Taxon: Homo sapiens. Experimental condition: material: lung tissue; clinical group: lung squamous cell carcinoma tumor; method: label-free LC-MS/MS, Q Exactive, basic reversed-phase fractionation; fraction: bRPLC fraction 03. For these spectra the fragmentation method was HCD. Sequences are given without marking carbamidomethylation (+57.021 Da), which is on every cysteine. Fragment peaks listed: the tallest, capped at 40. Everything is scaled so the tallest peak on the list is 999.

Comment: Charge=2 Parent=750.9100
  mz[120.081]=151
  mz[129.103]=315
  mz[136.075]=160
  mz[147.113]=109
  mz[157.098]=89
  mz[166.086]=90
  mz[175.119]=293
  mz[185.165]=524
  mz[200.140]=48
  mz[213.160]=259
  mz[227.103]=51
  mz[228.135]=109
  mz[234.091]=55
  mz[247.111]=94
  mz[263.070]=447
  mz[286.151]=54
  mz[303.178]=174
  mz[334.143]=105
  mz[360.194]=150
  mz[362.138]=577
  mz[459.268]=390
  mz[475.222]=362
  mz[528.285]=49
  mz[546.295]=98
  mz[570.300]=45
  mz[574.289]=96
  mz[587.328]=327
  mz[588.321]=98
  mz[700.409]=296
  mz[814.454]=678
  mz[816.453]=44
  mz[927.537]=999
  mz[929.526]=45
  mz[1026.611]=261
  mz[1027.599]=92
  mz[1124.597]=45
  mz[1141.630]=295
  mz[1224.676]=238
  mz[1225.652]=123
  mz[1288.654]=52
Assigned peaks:
ion	m/z
y8	927.54
y7	814.45
internal VM(ox)D	362.14
a2	185.17
internal M(ox)D	263.07
y4	459.27
b4	475.22
y5	587.33
internal GV-CO	129.10
y6	700.41
y10	1141.63
y1	175.12
y9	1026.61
b2	213.16
y11-CH4SO	1224.68
y2	303.18
b3	360.19
internal LN	228.14
a5	546.30
b5	574.29
internal VM(ox)	247.11
internal GV	157.10
y2-NH3	286.15
y11	1288.65
internal LN-CO	200.14
y5-NH3	570.30
y10-NH3	1124.60
Peptide: LVM(ox)DVLNIQGVQR
Confidence in the match: high, 90%
Could also be: none
Precursor error: -5.0 ppm; Matched intensity: 86%; Bonds covered: 10 of 12; Species: Homo sapiens; Observed mass: 1499.805 Da